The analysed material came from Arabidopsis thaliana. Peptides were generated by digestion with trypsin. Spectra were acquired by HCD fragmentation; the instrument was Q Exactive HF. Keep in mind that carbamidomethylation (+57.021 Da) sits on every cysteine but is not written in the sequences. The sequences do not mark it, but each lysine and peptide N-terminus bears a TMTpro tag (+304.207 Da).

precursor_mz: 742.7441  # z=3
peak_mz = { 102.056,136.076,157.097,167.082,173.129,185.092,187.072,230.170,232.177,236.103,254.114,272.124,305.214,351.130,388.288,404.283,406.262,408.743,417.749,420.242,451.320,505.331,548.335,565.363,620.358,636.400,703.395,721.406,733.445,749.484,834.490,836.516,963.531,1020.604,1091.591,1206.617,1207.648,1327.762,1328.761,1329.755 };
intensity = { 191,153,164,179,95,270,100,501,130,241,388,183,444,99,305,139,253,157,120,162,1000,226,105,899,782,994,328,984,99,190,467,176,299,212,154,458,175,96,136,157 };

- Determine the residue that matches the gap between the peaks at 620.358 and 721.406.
  The gap is 101.048, which matches threonine (T), residue mass 101.048.

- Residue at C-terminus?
  Lysine, i.e. K.

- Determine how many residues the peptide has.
  Its length is 16 residues.

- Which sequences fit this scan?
  * TVDTLEGADPSSLANK (confident)

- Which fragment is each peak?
  102.056 (Imm-E); 157.097 (int(PS-CO)); 167.082 (int(PS-H2O)); 185.092 (int(PS)); 187.072 (int(EG)); 254.114 (int(PSS-H2O)); 272.124 (int(PSS)); 305.214 (intact tag); 406.262 (b1); 451.320 (y1); 505.331 (b2); 548.335 (y2-NH3); 565.363 (y2); 620.358 (b3); 636.400 (y3); 703.395 (b4-H2O); 721.406 (b4); 749.484 (y4); 834.490 (b5); 836.516 (y5); 963.531 (b6); 1020.604 (y7); 1091.591 (b8); 1206.617 (b9)

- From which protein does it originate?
  Monothiol glutaredoxin-S17 (GRXS17, Q9ZPH2), residues 86 to 101 (not unique: other genes encoding it, 7).